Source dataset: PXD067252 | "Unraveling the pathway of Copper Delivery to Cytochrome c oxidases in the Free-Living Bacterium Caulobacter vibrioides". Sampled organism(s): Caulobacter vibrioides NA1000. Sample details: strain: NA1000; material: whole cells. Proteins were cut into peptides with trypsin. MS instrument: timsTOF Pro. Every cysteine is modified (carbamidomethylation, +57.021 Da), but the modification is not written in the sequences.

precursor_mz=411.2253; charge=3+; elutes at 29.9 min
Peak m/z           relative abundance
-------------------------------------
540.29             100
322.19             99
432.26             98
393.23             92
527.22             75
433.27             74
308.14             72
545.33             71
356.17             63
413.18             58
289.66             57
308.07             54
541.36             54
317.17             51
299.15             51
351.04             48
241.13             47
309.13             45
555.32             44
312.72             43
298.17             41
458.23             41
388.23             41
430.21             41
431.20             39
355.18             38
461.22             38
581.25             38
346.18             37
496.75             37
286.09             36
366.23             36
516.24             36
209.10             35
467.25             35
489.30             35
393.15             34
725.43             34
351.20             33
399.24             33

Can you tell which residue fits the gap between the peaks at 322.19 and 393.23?
A gap of 71.04 fits alanine (A), residue mass 71.04.

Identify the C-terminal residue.
R (arginine).

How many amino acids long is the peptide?
11 residues in total.

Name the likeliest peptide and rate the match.
IAHAFM[Oxidation]LTGVR
How sure: confident, 99%

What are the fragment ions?
b3 = 322.19; HAF internal = 356.17; b4 = 393.23; y4 = 432.26; b5 = 540.29; y5 = 545.33